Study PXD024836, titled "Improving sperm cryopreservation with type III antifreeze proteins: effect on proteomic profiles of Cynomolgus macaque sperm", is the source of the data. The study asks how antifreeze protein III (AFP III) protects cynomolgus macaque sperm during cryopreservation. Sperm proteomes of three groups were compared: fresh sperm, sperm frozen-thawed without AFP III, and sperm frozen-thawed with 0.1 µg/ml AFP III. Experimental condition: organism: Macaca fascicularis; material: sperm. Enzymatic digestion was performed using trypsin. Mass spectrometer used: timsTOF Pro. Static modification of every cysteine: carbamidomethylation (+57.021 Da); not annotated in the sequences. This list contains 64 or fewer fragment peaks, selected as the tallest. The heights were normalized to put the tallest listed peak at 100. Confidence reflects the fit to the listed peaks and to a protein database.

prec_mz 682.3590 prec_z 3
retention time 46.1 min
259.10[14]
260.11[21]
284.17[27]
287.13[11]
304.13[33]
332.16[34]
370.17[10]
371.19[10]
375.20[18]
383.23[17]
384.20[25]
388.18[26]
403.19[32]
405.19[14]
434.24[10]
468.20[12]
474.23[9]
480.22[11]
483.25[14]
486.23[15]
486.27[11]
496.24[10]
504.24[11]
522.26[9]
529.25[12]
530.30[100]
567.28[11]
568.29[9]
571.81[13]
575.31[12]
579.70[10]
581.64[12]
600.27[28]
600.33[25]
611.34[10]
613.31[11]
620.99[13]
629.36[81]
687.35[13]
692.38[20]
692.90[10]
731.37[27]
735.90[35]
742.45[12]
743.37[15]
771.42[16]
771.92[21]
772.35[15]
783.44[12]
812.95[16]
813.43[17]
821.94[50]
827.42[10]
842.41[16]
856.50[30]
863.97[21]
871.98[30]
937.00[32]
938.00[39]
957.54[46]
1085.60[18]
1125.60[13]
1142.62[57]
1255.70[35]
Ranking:
  TAMVTASQLGQTNLVFVHK (0.99)
PTMs: none | Precursor error: -10.9 ppm | Explained intensity: 62% | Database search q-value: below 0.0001 | Precursor neutral mass: 2044.055 Da | Residues whose order the peaks leave open: T1-A2, H18-K19
Annotation: 284.17 [y2], 383.23 [y3], 530.30 [y4], 629.36 [y5], 742.45 [y6], 856.50 [y7], 957.54 [y8], 1085.60 [y9], 1142.62 [y10], 571.81 [y10++], 1255.70 [y11], 692.38 [y12++], 735.90 [y13++], 771.42 [y14++], 821.94 [y15++], 937.00 [y17++], 304.13 [b3], 403.19 [b4], 504.24 [b5], 1125.60 [y10-NH3], 812.95 [y15-H2O++], 813.43 [y15-NH3++], 486.23 [b5-H2O], 772.35 [b8-H2O], 375.20 [a4], 287.13 [internal-ASQ], 332.16 [internal-MVT], 388.18 [internal-TASQ], 771.92 [y14++ 13C]